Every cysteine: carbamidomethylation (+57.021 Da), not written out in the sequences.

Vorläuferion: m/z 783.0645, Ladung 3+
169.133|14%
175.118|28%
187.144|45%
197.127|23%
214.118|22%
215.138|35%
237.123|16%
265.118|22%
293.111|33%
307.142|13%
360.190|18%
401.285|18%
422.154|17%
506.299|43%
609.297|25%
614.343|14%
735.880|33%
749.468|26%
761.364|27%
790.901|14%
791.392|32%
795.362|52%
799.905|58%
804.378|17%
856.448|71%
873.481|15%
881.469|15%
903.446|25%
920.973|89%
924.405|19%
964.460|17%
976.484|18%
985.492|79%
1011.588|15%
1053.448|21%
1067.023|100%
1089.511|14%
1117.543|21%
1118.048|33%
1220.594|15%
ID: LTYEEIQNETDIPERDLIR
Confidence in the match: 99%
Chemical formula: C101H163N27O37 | Theoretical neutral mass: 2346.1703 Da | Precursor mass error: +0.6 ppm | Backbone bonds with an ion: 11 of 18 | Taxon: Nasonia vitripennis | Neutral mass: 2346.172 Da
Peak assignments:
169.133|14% = none
175.118|28% = y1
187.144|45% = a2
197.127|23% = b2-H2O
214.118|22% = none
215.138|35% = b2
237.123|16% = internal TY-CO
265.118|22% = internal TY
293.111|33% = internal YE
307.142|13% = none
360.190|18% = b3-H2O
401.285|18% = y3
422.154|17% = internal YEE
506.299|43% = y8²⁺
609.297|25% = none
614.343|14% = y10²⁺
735.880|33% = y12²⁺
749.468|26% = none
761.364|27% = none
790.901|14% = y13-H2O²⁺
791.392|32% = y13-NH3²⁺
795.362|52% = none
799.905|58% = y13²⁺
804.378|17% = none
856.448|71% = y14²⁺
873.481|15% = none
881.469|15% = y7-NH3
903.446|25% = none
920.973|89% = y15²⁺
924.405|19% = none
964.460|17% = none
976.484|18% = y16-H2O²⁺
985.492|79% = y16²⁺
1011.588|15% = y8
1053.448|21% = none
1067.023|100% = y17²⁺
1089.511|14% = none
1117.543|21% = y18²⁺
1118.048|33% = y18²⁺ isotope
1220.594|15% = none

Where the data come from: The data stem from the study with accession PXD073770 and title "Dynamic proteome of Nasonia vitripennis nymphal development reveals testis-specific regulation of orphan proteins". Biological source: Nasonia vitripennis. The digestion used trypsin. Mass spectrometer: Q Exactive HF.